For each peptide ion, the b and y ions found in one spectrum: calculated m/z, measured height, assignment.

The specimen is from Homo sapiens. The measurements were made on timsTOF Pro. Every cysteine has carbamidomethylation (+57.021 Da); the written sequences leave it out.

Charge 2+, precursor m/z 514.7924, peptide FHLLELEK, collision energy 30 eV
285.135	623	b2
389.239	354	y3
398.219	361	b3
511.303	475	b4
518.282	879	y4
631.366	623	y5
640.345	815	b5
744.450	858	y6
753.429	446	b6
881.509	559	y7
882.472	999	b7

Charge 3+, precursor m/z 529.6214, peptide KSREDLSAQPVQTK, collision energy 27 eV
376.219	584	y3
475.287	383	y4
508.262	427	b9(2+)
543.793	654	y10(2+)
572.340	999	y5
616.305	408	b5
686.365	559	y12(2+)
729.389	308	b6
729.881	540	y13(2+)
771.436	415	y7
887.458	352	b8
1015.517	145	b9

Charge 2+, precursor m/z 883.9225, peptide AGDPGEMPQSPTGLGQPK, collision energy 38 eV
244.166	115	y2
341.146	140	b4
398.167	200	b5
429.246	151	y4
527.210	217	b6
542.330	168	y5
599.351	154	y6
658.250	999	b7
755.303	183	b8
797.452	41	y8
883.361	115	b9
884.484	27	y9
970.393	76	b10
1012.542	58	y10
1109.595	310	y11
1225.515	81	b13
1240.635	78	y12
1369.678	52	y13
1395.621	73	b15
1426.699	145	y14
1523.679	118	b16
1523.752	46	y15